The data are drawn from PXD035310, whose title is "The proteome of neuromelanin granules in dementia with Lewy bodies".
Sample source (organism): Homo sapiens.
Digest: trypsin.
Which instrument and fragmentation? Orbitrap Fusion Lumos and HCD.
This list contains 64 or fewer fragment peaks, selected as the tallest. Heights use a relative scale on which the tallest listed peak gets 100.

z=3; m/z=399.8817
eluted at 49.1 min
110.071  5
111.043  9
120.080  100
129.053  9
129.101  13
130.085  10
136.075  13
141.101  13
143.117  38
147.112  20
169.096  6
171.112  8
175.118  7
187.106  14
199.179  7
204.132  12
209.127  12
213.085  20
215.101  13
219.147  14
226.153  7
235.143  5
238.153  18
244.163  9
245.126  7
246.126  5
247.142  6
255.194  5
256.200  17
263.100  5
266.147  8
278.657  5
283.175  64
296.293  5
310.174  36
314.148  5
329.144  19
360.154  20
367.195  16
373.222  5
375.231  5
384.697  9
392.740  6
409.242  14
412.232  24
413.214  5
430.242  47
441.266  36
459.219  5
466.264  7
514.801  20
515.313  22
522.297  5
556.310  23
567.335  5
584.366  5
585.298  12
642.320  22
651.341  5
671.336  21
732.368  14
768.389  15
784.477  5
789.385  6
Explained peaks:
147.112 → y1 +K
310.174 → y2 +Y
409.242 → y3 +V
556.310 → y4 +F
278.657 → y4^2
671.336 → y5 +D
768.389 → y6 +P
384.697 → y6^2
283.175 → b2 +[Carbamidomethyl]-KP
430.242 → b3 +F
642.320 → b5 +PD
789.385 → b6 +F
129.101 → y1-H2O
130.085 → y1-NH3
266.147 → b2-NH3
412.232 → b3-H2O
413.214 → b3-NH3
213.085 → internal PD
219.147 → internal FV-CO
245.126 → internal PF
247.142 → internal FV
263.100 → internal DF
360.154 → internal FPD
459.219 → internal PDFV
120.080 → immonium F
136.075 → immonium Y
Proposed peptide: [Carbamidomethyl]-KPFPDFVYK
Chance of being right: 55%
Other possibilities: K[Carbamidomethyl]PFPDFVYK (15%)
Too few site-determining ions to place the modification firmly.